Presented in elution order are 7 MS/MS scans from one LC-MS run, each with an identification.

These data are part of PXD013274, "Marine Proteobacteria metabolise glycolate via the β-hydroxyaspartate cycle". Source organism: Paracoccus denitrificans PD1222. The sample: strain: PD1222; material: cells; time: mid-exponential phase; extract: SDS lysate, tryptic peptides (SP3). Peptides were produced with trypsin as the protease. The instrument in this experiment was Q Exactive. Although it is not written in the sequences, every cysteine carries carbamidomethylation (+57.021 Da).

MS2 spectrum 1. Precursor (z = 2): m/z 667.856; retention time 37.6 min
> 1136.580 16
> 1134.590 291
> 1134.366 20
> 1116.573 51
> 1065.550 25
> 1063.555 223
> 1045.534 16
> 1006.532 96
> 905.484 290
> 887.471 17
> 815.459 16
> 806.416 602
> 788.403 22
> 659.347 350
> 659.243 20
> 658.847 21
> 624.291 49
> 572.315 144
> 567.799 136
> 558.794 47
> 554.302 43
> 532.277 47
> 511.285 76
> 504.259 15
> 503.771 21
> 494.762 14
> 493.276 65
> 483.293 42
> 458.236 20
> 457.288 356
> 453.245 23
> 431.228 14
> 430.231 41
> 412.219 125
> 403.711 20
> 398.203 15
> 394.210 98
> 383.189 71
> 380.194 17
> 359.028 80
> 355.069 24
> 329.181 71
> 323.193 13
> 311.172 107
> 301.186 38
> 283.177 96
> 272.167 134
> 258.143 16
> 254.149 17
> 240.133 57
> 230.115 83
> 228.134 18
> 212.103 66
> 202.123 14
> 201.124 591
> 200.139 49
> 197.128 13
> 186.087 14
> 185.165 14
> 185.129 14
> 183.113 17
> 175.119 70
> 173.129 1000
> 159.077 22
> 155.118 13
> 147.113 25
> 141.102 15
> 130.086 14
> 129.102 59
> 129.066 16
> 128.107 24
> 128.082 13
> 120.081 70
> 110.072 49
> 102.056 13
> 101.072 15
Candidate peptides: {"SIAGTVFSDGKPR": "99%"}
Cleavages seen: 9 of 12 | Organism: Paracoccus denitrificans | Neutral mass: 1333.697 Da
Peak assignments: 101.072: int. AG-CO | 120.081: imm. F | 129.066: int. AG | 159.077: int. GT | 173.129: a2 | 175.119: y1 | 183.113: b2-H2O | 185.129: int. IA | 201.124: b2 | 212.103: int. AGT-H2O | 230.115: int. AGT | 240.133: int. GTV-H2O | 254.149: b3-H2O | 258.143: int. GTV | 283.177: int. GKP | 301.186: a4 | 311.172: b4-H2O | 329.181: b4 | 398.203: int. DGKP | 403.711: y7^2 | 412.219: b5-H2O | 430.231: b5 | 453.245: y8^2 | 457.288: y4 | 494.762: y9-H2O^2 | 503.771: y9^2 | 511.285: b6-H2O | 532.277: b11^2 | 554.302: y5-H2O | 558.794: y11-H2O^2 | 567.799: y11^2 | 572.315: y5 | 658.847: prec-H2O^2 | 659.347: y6 | 788.403: y7-H2O | 806.416: y7 | 887.471: y8-H2O | 905.484: y8 | 1006.532: y9 | 1045.534: b11-H2O | 1116.573: y11-H2O | 1134.590: y11

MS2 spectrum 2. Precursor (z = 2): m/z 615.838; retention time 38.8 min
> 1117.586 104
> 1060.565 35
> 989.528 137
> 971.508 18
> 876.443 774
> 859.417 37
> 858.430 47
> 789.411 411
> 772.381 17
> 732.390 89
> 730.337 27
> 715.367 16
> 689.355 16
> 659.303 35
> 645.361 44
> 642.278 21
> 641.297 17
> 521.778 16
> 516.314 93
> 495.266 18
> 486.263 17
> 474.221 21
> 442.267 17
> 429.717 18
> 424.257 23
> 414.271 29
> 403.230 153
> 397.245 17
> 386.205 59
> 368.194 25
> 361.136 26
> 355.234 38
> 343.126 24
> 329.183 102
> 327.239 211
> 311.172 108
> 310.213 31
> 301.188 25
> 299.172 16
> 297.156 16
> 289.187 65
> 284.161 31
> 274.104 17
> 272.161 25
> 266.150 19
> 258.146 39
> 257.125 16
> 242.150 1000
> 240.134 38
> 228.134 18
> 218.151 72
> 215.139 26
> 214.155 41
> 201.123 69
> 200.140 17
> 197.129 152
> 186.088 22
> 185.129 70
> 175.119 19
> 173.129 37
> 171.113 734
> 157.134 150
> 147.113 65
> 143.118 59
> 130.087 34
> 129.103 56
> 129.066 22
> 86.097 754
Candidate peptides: {"LGALSGSEINAAK": "99%"}
Cleavages seen: 12 of 12 | Organism: Paracoccus denitrificans | Neutral mass: 1229.661 Da
Peak assignments: 86.097: imm. L/I | 129.066: int. GA | 129.103: y1-H2O | 130.087: y1-NH3 | 143.118: a2 | 147.113: y1 | 157.134: int. AL-CO | 171.113: b2 | 185.129: int. AL | 186.088: int. NA | 200.140: y2-H2O | 201.123: y2-NH3 | 214.155: a3 | 218.151: y2 | 228.134: int. IN | 240.134: int. LSG-H2O | 242.150: b3 | 257.125: int. NAA | 258.146: int. LSG | 272.161: y3-NH3 | 274.104: int. GSE | 289.187: y3 | 299.172: int. INA | 327.239: a4 | 329.183: int. GALS | 355.234: b4 | 361.136: int. SGSE | 386.205: y4-NH3 | 403.230: y4 | 414.271: a5 | 424.257: b5-H2O | 429.717: y9-H2O^2 | 442.267: b5 | 486.263: y10-H2O^2 | 495.266: y10^2 | 516.314: y5 | 521.778: y11-H2O^2 | 645.361: y6 | 715.367: b8 | 732.390: y7 | 772.381: y8-NH3 | 789.411: y8 | 858.430: y9-H2O | 859.417: y9-NH3 | 876.443: y9 | 971.508: y10-H2O | 989.528: y10 | 1060.565: y11 | 1117.586: y12

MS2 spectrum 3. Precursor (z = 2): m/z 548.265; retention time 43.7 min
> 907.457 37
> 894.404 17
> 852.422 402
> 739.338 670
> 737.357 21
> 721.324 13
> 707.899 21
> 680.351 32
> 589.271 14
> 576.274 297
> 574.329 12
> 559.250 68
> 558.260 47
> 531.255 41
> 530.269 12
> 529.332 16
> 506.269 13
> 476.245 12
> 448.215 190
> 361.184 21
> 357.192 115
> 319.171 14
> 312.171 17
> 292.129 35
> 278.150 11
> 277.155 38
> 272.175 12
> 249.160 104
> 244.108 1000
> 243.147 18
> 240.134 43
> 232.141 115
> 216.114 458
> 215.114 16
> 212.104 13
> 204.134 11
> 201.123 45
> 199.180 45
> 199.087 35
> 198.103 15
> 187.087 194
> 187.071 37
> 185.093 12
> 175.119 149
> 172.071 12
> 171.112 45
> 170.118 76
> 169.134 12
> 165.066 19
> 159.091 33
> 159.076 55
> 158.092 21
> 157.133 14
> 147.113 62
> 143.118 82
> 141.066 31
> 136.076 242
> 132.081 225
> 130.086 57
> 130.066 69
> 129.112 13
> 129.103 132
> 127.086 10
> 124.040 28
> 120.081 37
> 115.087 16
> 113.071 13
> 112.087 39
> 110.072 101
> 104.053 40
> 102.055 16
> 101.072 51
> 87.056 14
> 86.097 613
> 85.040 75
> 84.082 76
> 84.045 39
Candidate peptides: {"GWLYQSEGR": "99%"}
Cleavages seen: 7 of 8 | Organism: Paracoccus denitrificans | Neutral mass: 1094.515 Da
Peak assignments: 84.045: imm. E-H2O | 86.097: imm. L/I | 101.072: imm. Q | 102.055: imm. E | 112.087: imm. R-NH3 | 129.112: imm. R | 136.076: imm. Y | 158.092: y1-NH3 | 159.076: int. EG-CO | 159.091: imm. W | 175.119: y1 | 187.071: int. EG | 215.114: y2-NH3 | 216.114: a2 | 232.141: y2 | 244.108: b2 | 249.160: int. LY-CO | 277.155: int. LY | 292.129: int. YQ | 357.192: b3 | 361.184: y3 | 448.215: y4 | 558.260: y5-H2O | 559.250: y5-NH3 | 576.274: y5 | 721.324: y6-H2O | 739.338: y6 | 852.422: y7

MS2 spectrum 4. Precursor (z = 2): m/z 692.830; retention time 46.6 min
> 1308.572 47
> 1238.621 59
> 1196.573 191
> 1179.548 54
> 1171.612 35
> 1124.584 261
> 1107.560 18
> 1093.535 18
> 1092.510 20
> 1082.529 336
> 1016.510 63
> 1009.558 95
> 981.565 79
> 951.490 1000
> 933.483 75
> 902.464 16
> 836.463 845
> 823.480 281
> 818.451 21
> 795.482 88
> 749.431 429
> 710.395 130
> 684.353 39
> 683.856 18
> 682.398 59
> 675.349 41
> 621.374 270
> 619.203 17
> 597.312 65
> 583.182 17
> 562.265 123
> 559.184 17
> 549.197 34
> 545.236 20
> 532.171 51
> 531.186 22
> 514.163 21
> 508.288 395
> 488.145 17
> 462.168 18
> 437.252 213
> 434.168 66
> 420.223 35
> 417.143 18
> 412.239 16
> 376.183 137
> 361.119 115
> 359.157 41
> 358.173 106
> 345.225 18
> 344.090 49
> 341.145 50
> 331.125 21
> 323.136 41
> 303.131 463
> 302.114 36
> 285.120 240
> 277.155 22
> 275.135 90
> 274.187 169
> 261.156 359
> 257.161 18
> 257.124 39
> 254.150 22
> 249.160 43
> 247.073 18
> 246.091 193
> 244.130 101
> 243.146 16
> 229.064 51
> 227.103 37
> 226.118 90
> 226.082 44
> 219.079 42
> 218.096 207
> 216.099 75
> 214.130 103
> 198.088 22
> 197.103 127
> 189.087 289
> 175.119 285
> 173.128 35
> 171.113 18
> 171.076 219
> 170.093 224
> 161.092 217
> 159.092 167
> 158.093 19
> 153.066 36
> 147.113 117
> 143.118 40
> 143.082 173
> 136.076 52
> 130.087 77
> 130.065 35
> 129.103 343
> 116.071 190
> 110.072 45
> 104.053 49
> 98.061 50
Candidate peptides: {"STNMDSGAIAYVR": "99%"}
Cleavages seen: 10 of 12 | Organism: Paracoccus denitrificans | Neutral mass: 1383.645 Da
Peak assignments: 104.053: imm. M | 136.076: imm. Y | 158.093: y1-NH3 | 161.092: a2 | 171.076: b2-H2O | 175.119: y1 | 189.087: b2 | 198.088: int. TN-H2O | 216.099: int. TN | 218.096: int. NM-CO | 219.079: int. MD-CO | 246.091: int. NM | 247.073: int. MD | 257.161: y2-NH3 | 274.187: y2 | 275.135: a3 | 285.120: b3-H2O | 303.131: b3 | 331.125: int. DSGA | 361.119: int. NMD | 417.143: b4-NH3 | 420.223: y3-NH3 | 434.168: b4 | 437.252: y3 | 462.168: int. TNMD | 508.288: y4 | 531.186: b5-H2O | 532.171: b5-NH3 | 549.197: b5 | 619.203: b6-NH3 | 621.374: y5 | 749.431: y7 | 818.451: y8-H2O | 836.463: y8 | 933.483: y9-H2O | 951.490: y9 | 1082.529: y10 | 1179.548: y11-NH3 | 1196.573: y11
Probably co-isolated: GRPTANLLWDNK, 2+, precursor 692.87. Ions: 147.113: y1 | 214.130: b2 | 261.156: y2 | 376.183: y3 | 562.265: y4 | 597.312: b6 | 675.349: y5 | 710.395: b7 | 823.480: b8 | 1009.558: b9 | 1124.584: b10 | 1171.612: y10 | 1238.621: b11

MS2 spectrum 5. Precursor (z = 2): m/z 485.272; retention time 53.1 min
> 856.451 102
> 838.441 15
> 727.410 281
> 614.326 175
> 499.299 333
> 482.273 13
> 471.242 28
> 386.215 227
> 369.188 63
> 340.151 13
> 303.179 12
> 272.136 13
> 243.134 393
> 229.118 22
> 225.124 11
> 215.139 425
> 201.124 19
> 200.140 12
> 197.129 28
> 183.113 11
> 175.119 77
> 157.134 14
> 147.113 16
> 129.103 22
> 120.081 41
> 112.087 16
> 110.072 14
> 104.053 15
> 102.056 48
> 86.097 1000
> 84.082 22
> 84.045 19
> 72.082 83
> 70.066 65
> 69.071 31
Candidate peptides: {"IEIDIPNR": "99%"}
Cleavages seen: 6 of 7 | Organism: Paracoccus denitrificans | Neutral mass: 968.529 Da
Peak assignments: 70.066: imm. P | 84.045: imm. E-H2O | 86.097: imm. L/I | 102.056: imm. E | 112.087: imm. R-NH3 | 175.119: y1 | 201.124: int. ID-CO | 215.139: a2 | 225.124: b2-H2O | 229.118: int. ID | 243.134: b2 | 272.136: y2-NH3 | 369.188: y3-NH3 | 386.215: y3 | 471.242: b4 | 482.273: y4-NH3 | 499.299: y4 | 614.326: y5 | 727.410: y6 | 838.441: y7-H2O | 856.451: y7

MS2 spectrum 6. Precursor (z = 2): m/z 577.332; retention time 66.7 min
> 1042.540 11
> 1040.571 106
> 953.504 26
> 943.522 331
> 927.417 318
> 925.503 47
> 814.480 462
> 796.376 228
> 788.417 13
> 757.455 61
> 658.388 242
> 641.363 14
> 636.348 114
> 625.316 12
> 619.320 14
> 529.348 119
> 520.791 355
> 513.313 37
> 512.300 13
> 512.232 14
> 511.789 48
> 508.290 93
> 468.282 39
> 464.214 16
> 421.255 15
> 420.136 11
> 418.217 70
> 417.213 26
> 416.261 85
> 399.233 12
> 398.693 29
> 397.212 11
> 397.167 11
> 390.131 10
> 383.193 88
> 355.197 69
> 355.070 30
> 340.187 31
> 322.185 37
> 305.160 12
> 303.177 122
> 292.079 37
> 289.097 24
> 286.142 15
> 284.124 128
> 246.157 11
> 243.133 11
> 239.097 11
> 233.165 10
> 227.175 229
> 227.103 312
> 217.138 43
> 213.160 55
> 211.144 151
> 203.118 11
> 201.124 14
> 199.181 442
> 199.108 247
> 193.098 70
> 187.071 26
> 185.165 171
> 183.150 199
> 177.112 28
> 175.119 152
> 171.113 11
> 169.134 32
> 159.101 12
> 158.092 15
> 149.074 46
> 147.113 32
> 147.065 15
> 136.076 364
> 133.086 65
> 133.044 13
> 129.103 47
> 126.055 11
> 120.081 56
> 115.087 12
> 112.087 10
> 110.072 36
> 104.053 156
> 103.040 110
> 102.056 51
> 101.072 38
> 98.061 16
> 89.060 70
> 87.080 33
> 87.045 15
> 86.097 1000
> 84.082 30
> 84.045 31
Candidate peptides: {"LPEGVELIGAR": "99%"}
Cleavages seen: 10 of 10 | Organism: Paracoccus denitrificans | Neutral mass: 1152.649 Da
Peak assignments: 84.045: imm. E-H2O | 86.097: imm. L/I | 102.056: imm. E | 112.087: imm. R-NH3 | 158.092: y1-NH3 | 171.113: int. IG | 175.119: y1 | 183.150: a2 | 187.071: int. EG | 199.108: int. PE-CO | 211.144: b2 | 227.103: int. PE | 243.133: int. EL | 246.157: y2 | 284.124: int. PEG | 286.142: int. EGV | 303.177: y3 | 340.187: b3 | 383.193: int. PEGV | 397.212: b4 | 399.233: y4-NH3 | 416.261: y4 | 511.789: y10-H2O^2 | 512.232: int. PEGVE | 520.791: y10^2 | 529.348: y5 | 625.316: b6 | 641.363: y6-NH3 | 658.388: y6 | 757.455: y7 | 814.480: y8 | 925.503: y9-H2O | 943.522: y9 | 1040.571: y10
Probably co-isolated: LLMCQSVFR, 2+, precursor 577.30. Ions: 227.175: b2 | 421.255: y3 | 508.290: y4 | 636.348: y5 | 796.376: y6 | 927.417: y7

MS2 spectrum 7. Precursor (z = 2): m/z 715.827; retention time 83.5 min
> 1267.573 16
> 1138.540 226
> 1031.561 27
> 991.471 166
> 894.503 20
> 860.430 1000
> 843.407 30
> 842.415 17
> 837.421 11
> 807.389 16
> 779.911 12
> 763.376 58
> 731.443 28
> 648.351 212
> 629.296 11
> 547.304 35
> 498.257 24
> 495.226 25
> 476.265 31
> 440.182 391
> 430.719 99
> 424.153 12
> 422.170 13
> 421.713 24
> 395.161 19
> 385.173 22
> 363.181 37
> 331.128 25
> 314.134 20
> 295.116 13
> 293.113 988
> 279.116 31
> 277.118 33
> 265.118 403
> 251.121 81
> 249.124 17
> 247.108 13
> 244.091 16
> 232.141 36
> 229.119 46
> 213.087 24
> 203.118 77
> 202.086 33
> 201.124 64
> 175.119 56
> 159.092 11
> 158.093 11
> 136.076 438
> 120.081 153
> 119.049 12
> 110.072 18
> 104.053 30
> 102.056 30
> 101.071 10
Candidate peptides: {"YEFMPDTALMGR": "99%"}
Cleavages seen: 11 of 11 | Organism: Paracoccus denitrificans | Neutral mass: 1429.639 Da
Peak assignments: 102.056: imm. E | 104.053: imm. M | 120.081: imm. F | 136.076: imm. Y | 158.093: y1-NH3 | 175.119: y1 | 213.087: int. PD | 232.141: y2 | 249.124: int. EF-CO | 251.121: int. FM-CO | 265.118: a2 | 277.118: int. EF | 279.116: int. FM | 293.113: b2 | 314.134: int. PDT | 363.181: y3 | 385.173: int. PDTA | 421.713: y8-H2O^2 | 422.170: b3-H2O | 430.719: y8^2 | 440.182: b3 | 476.265: y4 | 498.257: int. PDTAL | 547.304: y5 | 629.296: int. PDTALM | 648.351: y6 | 763.376: y7 | 842.415: y8-H2O | 843.407: y8-NH3 | 860.430: y8 | 991.471: y9 | 1138.540: y10 | 1267.573: y11